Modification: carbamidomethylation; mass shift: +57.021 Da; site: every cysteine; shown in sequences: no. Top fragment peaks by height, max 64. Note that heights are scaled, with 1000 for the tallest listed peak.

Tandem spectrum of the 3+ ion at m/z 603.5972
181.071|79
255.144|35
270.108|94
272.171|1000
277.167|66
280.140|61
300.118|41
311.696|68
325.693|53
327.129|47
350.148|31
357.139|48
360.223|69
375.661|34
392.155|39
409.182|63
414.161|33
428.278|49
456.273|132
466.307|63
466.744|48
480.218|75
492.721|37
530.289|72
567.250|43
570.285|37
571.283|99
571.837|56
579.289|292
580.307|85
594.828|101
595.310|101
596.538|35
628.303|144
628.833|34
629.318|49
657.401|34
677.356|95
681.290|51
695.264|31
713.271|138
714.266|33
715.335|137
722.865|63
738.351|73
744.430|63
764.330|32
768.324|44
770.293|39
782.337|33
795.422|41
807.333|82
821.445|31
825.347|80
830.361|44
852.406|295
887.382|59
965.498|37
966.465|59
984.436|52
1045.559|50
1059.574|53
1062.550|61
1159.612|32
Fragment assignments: 272.17 = y2, 628.30 = y6, 715.34 = y7, 571.28 = y5, 270.11 = int. PGD, 807.33 = b9-H2O, 825.35 = b9, 181.07 = b1, 480.22 = b4, 409.18 = b3, 280.14 = b2, 887.38 = y9, 984.44 = y10, 681.29 = b7, 357.14 = int. PGDS, 327.13 = int. GPGD, 768.32 = b8, 830.36 = y8, 567.25 = b5, 300.12 = int. PSD, 492.72 = y10²⁺, 255.14 = y2-NH3, 375.66 = b8-H2O²⁺, 414.16 = int. PGDSG
Ranking: {"(+43.01)-HVEASGGSGPGDSGPSDPR": 0.99}
Modifications: carbamylation on the N-terminus; Formula: C71H109N25O31; Precursor error: -1.3 ppm; Share of listed intensity explained: 47%; Bond coverage: 14 of 18; Measured neutral mass: 1807.770 Da

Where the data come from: Species: Homo sapiens. BT-474 cell lysates digested; full proteome fractionated by hydrophilic strong anion exchange (24 fractions) and phosphopeptides enriched and fractionated (4 fractions); LC-MS/MS on a Q Exactive. Sample details: strain: BT-474; material: cultured breast cancer cells; extract: full proteome, hydrophilic strong anion exchange fractionation; fraction: 10. The proteins were cleaved with trypsin. Fragmentation by HCD.